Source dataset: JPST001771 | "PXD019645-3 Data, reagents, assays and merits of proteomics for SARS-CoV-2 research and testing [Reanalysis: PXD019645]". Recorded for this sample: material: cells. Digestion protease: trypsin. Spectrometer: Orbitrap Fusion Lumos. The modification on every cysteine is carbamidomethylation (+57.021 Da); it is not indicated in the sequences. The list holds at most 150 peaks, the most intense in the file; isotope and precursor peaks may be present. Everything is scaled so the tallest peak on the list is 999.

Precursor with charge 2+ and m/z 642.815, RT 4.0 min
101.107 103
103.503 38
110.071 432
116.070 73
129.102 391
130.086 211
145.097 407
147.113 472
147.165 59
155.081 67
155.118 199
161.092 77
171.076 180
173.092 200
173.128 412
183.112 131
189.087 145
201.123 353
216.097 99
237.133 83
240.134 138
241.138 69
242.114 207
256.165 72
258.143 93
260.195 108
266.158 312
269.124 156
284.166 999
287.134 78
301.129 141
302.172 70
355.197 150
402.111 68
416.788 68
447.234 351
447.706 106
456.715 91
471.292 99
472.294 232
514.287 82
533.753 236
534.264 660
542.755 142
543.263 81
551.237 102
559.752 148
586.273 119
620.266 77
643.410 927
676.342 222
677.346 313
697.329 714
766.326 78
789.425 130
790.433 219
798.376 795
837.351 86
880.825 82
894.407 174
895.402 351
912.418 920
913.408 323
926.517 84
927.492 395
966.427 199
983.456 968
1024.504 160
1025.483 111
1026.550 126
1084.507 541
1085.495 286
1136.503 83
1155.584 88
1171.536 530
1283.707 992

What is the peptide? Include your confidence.
  LSTANTYSYHK | 99%

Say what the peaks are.
y1	147.113
y3	447.234
y4	534.264
y5	697.329
y6	798.376
y7	912.418
y7^2	456.715
y8	983.456
y9	1084.507
y9^2	542.755
y10	1171.536
y10^2	586.273
b2	201.123
b3	302.172
y1-H2O	129.102
y1-NH3	130.086
y2-H2O	266.158
y7-H2O	894.407
y7-H2O^2	447.706
y8-NH3	966.427
y9-H2O^2	533.753
b2-H2O	183.112
b4-H2O	355.197
a2	173.128
int TA-CO	145.097
int TA-H2O	155.081
int ST-CO	161.092
int ST-H2O	171.076
int TA	173.092
int ST	189.087
int NT	216.097
int TAN-H2O	269.124
int TAN	287.134
int YH	301.129
imm(K)	101.107
imm(H)	110.071

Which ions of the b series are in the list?
b2 and b3.

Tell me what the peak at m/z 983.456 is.
Peak m/z 983.456 -> y8: the last 8 residues (ANTYSYHK), charge 1+.